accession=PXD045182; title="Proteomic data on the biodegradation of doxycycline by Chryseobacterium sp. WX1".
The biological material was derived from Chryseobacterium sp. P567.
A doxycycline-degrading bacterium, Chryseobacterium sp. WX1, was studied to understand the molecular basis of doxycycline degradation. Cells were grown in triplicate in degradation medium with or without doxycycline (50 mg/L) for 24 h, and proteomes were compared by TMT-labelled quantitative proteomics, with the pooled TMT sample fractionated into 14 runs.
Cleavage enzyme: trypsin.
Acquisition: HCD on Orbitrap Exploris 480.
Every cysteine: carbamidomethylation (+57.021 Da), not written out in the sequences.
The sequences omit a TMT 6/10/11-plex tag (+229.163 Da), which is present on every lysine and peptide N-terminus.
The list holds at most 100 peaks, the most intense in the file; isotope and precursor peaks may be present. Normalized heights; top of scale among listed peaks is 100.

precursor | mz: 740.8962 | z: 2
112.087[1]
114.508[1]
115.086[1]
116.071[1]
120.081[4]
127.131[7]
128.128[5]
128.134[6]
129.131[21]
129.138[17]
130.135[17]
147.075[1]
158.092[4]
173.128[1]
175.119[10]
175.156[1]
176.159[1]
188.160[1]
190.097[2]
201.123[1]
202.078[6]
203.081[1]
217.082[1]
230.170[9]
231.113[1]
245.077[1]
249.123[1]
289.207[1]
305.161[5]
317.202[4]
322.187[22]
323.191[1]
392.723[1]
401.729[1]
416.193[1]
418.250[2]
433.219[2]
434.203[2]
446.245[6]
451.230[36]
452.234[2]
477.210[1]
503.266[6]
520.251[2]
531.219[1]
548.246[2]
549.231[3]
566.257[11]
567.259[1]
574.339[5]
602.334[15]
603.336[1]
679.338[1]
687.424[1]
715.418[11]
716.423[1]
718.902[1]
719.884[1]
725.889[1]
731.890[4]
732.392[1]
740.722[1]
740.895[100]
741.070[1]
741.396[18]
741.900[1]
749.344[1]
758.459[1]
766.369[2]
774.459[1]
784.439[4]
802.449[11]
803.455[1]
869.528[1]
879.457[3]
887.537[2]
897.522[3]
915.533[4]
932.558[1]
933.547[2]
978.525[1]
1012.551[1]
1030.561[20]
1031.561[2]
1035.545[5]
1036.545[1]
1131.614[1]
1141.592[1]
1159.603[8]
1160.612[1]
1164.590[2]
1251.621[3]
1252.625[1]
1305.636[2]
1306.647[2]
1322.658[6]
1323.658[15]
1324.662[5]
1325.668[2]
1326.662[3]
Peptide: SEGVISLN[Deamidated]EFR 0.99
Modified residues: deamidation on N8
Molecular formula: C62[13C]4H106N15[15N]O22
Explained intensity: 86%
Backbone bonds with an ion: 10 of 10
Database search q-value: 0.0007
Neutral mass: 1479.778 Da
Fragment ions: 740.895 is precursor 2+, 451.230 is y3, 322.187 is y2, 129.131 is tag reporter, 1030.561 is b8, 741.396 is precursor 2+ isotope, 129.138 is tag reporter, 130.135 is tag reporter, 602.334 is b4, 566.257 is y4, 715.418 is b5, 802.449 is b6, 175.119 is y1, 230.170 is cleaved tag, 1159.603 is b9, 127.131 is tag reporter, 128.134 is tag reporter, 446.245 is b2, 503.266 is b3, 305.161 is y2-NH3, 128.128 is tag reporter, 574.339 is a4, 1035.545 is y9, 731.890 is precursor-H2O 2+, 317.202 is b1, 915.533 is b7, 120.081 is Imm-F, 784.439 is b6-H2O, 158.092 is y1-NH3, 897.522 is b7-H2O, 549.231 is y4-NH3, 879.457 is y7, 766.369 is y6, 433.219 is y3-H2O, 1164.590 is y10, 452.234 is y3 isotope, 418.250 is a2, 1031.561 is b8 isotope, 887.537 is a7, 548.246 is y4-H2O, 434.203 is y3-NH3, 687.424 is a5, 289.207 is a1, 245.077 is internal-N[Deamidated]E, 1131.614 is a9, 112.087 is Imm-R-NH3, 732.392 is precursor-H2O 2+ isotope, 803.455 is b6 isotope, 716.423 is b5 isotope, 978.525 is y8, 679.338 is y5, 217.082 is internal-N[Deamidated]E-CO, 567.259 is y4 isotope, 774.459 is a6, 741.900 is precursor 2+ 2nd isotope, 1012.551 is b8-H2O, 323.191 is y2 isotope, 1160.612 is b9 isotope, 603.336 is b4 isotope, 201.123 is internal-IS, 749.344 is y6-NH3, 1036.545 is y9 isotope, 1141.592 is b9-H2O, 173.128 is internal-IS-CO